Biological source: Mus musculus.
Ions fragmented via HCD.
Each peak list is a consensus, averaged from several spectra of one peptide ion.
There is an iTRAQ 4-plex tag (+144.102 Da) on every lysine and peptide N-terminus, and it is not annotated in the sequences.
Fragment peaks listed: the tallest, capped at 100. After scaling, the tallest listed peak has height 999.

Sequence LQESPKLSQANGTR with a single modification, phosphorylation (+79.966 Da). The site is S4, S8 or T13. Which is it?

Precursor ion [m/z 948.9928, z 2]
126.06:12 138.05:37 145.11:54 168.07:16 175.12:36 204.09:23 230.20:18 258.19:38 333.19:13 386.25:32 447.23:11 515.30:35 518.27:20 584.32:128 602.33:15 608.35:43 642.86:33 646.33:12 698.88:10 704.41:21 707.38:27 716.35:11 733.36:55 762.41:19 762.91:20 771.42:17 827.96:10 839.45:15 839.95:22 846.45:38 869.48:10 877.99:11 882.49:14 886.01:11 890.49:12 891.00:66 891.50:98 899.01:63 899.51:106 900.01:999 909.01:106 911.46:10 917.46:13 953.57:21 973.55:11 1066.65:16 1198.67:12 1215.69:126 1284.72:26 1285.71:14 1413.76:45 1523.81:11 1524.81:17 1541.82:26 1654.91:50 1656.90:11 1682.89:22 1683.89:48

The site is S4, that is, LQES[+79.9663]PKLSQANGTR. y10^2 at 608.35, y7 at 733.36 and y10 at 1215.69: consistent with S4, not with S8. ion(s): y10^2 at 608.35, y7 at 733.36 and y10 at 1215.69 | fits: S4 | does not fit: T13.

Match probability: 0.99
Peak identities:
| m/z | ion |
|---|---|
| 145.11 | whole tag |
| 175.12 | y1 |
| 230.20 | a1 |
| 258.19 | b1 |
| 333.19 | y3 |
| 386.25 | b2 |
| 447.23 | y4 |
| 515.30 | b3 |
| 518.27 | y5 |
| 584.32 | b4-H3PO4 |
| 608.35 | y10^2 |
| 642.86 | y11-H3PO4^2 |
| 646.33 | y6 |
| 707.38 | y12-H3PO4^2 |
| 733.36 | y7 |
| 771.42 | y13-H3PO4^2 |
| 846.45 | y8 |
| 900.01 | precursor-H3PO4^2 |
| 953.57 | b6-H3PO4 |
| 1066.65 | b7-H3PO4 |
| 1198.67 | y10-NH3 |
| 1215.69 | y10 |
| 1284.72 | y11-H3PO4 |
| 1285.71 | y11-H3PO4 iso1 |
| 1413.76 | y12-H3PO4 |
| 1541.82 | y13-H3PO4 |